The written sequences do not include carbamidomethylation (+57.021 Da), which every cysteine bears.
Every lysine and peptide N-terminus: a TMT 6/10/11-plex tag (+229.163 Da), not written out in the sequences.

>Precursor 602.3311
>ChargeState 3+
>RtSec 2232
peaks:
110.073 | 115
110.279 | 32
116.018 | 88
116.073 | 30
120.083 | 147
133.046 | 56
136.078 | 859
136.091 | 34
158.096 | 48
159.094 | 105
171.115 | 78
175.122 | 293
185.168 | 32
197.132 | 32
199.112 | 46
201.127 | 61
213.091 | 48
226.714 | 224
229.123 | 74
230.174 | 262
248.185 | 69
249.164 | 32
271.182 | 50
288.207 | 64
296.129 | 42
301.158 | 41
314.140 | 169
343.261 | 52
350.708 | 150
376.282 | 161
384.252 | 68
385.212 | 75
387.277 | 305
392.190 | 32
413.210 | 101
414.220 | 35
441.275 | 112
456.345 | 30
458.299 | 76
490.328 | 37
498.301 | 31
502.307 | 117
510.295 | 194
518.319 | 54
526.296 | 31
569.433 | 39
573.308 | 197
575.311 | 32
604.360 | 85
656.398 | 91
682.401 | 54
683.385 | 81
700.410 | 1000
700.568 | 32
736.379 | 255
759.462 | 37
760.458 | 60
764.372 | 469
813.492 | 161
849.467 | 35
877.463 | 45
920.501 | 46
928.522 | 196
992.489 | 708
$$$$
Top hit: PGGCYLDIPTDVLR (prob. 99%)
Calculated mass: 1803.9392 Da | Mass error: +17.9 ppm | Matched intensity: 72% | Cleavages seen: 10 of 13
Peak annotations:
175.122 → y(1)
288.207 → y(2)
387.277 → y(3)
502.307 → y(4)
700.410 → y(6)
350.708 → y(6)++
813.492 → y(7)
928.522 → y(8)
384.252 → b(2)
441.275 → b(3)
764.372 → b(5)
877.463 → b(6)
992.489 → b(7)
158.096 → y(1)-NH3
271.182 → y(2)-NH3
136.091 → y(2)-NH3++
682.401 → y(6)-H2O
683.385 → y(6)-NH3
736.379 → a(5)
849.467 → a(6)
171.115 → internal PT-CO
199.112 → internal PT
201.127 → internal LD-CO
229.123 → internal LD
296.129 → internal PTD-H2O
314.140 → internal PTD
392.190 → internal YLD
413.210 → internal PTDV
526.296 → internal PTDVL
133.046 → imm. C(cam)
136.078 → imm. Y
230.174 → intact tag
414.220 → internal PTDV isotope

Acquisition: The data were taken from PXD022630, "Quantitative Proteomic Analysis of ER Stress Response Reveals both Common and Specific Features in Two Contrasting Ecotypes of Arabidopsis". Sampled organism(s): Arabidopsis thaliana. The sample: material: whole seedlings. Protease for the digest: trypsin. Tandem mass spectra were obtained on Q Exactive by means of HCD fragmentation.